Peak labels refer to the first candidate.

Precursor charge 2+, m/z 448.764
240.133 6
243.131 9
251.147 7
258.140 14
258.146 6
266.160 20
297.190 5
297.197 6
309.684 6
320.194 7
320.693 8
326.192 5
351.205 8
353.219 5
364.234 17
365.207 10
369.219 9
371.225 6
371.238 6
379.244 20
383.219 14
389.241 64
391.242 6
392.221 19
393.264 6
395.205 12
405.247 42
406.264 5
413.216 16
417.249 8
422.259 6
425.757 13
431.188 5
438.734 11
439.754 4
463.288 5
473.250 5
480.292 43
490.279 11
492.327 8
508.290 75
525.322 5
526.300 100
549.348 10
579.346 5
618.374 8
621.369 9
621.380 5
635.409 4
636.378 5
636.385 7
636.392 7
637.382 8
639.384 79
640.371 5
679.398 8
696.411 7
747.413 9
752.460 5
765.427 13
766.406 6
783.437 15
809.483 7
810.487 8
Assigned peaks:
y3+ +KEI	389.241
y4+ +H	526.300
y5+ +L	639.384
y5++	320.194
b2+ +EK	258.146
b4+ +LH	508.290
b5+ +K	636.385
b6+ +E	765.427
b6++	383.219
y5-H2O+	621.369
b2-H2O+	240.133
b3-H2O+	353.219
b4-H2O+	490.279
b5-H2O+	618.374
b6-H2O+	747.413
a4+	480.292
internal-HK	266.160
internal-KLH	379.244
internal-HKE	395.205
Best candidate: EKLHKEI
P(correct): 70%
Alternatives: SGLLHKEL (15%); something unlisted (15%)
Neutral mass: 895.513 Da

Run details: Sampled organism(s): Mus musculus. Conditions of this sample: material: plasma; extract: endogenous peptide extract. Data were acquired on peptides that had not been treated with a protease. Analysis was carried out on timsTOF HT.